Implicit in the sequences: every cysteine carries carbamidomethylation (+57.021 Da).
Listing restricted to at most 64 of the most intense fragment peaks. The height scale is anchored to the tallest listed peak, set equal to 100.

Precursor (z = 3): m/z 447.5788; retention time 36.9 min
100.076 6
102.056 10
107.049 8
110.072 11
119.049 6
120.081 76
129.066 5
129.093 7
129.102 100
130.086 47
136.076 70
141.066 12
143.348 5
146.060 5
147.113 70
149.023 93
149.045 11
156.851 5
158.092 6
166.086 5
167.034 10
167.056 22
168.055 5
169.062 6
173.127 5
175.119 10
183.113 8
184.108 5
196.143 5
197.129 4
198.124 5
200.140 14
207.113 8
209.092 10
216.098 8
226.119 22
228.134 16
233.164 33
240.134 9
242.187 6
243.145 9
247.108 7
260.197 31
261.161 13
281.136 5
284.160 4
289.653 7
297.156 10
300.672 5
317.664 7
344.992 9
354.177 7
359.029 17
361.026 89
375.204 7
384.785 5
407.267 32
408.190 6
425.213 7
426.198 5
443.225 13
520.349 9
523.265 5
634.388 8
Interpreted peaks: 147.113 y1 | 260.197 y2 | 407.267 y3 | 520.349 y4 | 634.388 y5 | 443.225 b4 | 129.102 y1-H2O | 130.086 y1-NH3 | 242.187 y2-H2O | 169.062 b2-NH3 | 297.156 b3-NH3 | 425.213 b4-H2O | 426.198 b4-NH3 | 158.092 a2 | 375.204 int NIF | 102.056 imm. E | 120.081 imm. F | 136.076 imm. Y
Potential peptides:
1. ANKEYTNIFLK, probability 0.98
Modifications: none; Chemical formula: C62H97N15O18; Intensity explained: 47%; Bond coverage: 6 of 10; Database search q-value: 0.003; Neutral mass: 1339.715 Da; Termini: one end was not made by the enzyme

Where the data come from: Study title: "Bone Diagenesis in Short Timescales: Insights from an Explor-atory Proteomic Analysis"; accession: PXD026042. Origin (species): Rattus rattus. Sample details: material: limb bone; extract: acid-insoluble guanidine hydrochloride extract. Digestion: trypsin. The instrument was Q Exactive HF.